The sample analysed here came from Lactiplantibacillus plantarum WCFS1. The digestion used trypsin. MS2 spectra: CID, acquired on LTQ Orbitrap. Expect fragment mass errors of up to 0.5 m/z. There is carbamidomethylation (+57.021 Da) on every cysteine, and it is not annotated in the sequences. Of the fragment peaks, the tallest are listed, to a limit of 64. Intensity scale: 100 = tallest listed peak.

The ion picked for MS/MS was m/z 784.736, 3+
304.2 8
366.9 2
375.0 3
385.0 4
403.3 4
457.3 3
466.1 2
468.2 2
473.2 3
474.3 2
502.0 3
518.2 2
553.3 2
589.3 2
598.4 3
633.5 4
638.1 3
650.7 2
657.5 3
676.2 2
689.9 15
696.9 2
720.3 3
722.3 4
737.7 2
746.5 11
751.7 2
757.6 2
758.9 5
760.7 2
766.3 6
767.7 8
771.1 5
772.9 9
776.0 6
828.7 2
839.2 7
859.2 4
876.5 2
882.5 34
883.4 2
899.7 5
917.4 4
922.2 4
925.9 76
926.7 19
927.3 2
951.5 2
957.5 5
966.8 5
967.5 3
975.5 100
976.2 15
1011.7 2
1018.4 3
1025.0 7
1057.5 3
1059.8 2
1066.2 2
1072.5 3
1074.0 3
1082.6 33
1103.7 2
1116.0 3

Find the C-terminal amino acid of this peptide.
That is lysine (K).

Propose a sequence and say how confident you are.
STDVVSSNALNNTNEGLYRLGK
P(correct): 0.99

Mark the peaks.
473.2 y(4) | 689.9 y(12)(2+) | 746.5 y(13)(2+) | 839.2 y(15)(2+) | 882.5 y(16)(2+) | 925.9 y(17)(2+) | 975.5 y(18)(2+) | 1025.0 y(19)(2+) | 1082.6 y(20)(2+) | 304.2 b(3) | 403.3 b(4) | 589.3 b(6) | 772.9 y(14)-18(2+) | 957.5 b(10)-17

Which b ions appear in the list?
b3, b4 and b6.

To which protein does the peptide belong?
Oligopeptide ABC transporter, substrate binding protein (oppA, F9UN51), residues 52 to 73.

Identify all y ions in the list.
y4, y12, y13, y15, y16, y17, y18, y19 and y20.

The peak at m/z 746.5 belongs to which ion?
Peak at m/z 746.5, assigned y(13)(2+): the last 13 residues (LNNTNEGLYRLGK), charge 2+.